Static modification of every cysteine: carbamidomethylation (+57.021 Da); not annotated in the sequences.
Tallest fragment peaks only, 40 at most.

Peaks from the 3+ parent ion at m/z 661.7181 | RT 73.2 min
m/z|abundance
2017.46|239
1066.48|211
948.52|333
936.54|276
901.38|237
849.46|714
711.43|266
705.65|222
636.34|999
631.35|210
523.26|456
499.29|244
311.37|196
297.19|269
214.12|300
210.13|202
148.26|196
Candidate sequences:
1) LVKEAGIPAGVVNVISGFGR: 90%
Modified residues: none
Molecular formula: C90H151N25O25
Calculated monoisotopic mass: 1982.1313 Da
Mass error: +0.6 ppm
Precursor neutral mass: 1982.132 Da
Residues the ladder does not order: L1-I7, P8-G10, N13-V14, S16-R20
What each peak is: [(636.34, "y6"), (849.46, "y8"), (523.26, "y5"), (948.52, "y9"), (214.12, "int VN"), (936.54, "b10"), (711.43, "b7")]

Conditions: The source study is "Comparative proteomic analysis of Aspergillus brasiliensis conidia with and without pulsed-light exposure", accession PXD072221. This sample is of Aspergillus brasiliensis CBS 101740 origin. Digested with trypsin. Which instrument? Q Exactive HF.